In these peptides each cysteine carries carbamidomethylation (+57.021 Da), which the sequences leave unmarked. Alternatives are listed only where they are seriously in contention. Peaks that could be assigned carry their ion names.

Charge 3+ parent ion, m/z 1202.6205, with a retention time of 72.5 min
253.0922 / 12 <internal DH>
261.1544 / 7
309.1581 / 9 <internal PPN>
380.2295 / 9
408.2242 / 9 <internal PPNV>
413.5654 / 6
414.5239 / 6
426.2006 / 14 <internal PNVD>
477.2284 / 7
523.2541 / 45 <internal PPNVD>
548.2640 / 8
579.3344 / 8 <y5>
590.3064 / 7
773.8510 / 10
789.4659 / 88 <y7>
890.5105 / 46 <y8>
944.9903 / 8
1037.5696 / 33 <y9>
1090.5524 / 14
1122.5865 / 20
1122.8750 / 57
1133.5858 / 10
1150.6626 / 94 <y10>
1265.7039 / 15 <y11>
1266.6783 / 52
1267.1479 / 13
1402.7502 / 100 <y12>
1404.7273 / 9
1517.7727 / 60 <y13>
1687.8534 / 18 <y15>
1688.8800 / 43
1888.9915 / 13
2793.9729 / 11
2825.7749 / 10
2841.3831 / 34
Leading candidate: KLPPNVDFYSASVYHSLGIDHDLFTPIFAVSR
Est. probability: 90%
Modified residues: none
Mass error: +1.2 ppm
Cleavages seen: 9 of 31
Measured neutral mass: 3604.840 Da
Residues whose order the peaks leave open: K1-L17, G18-I19, P26-I27, F28-R32

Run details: Proteomics-type runs of Bacillus samples. Conditions of this sample: organism: Bacillus sp. Proteolysis: trypsin.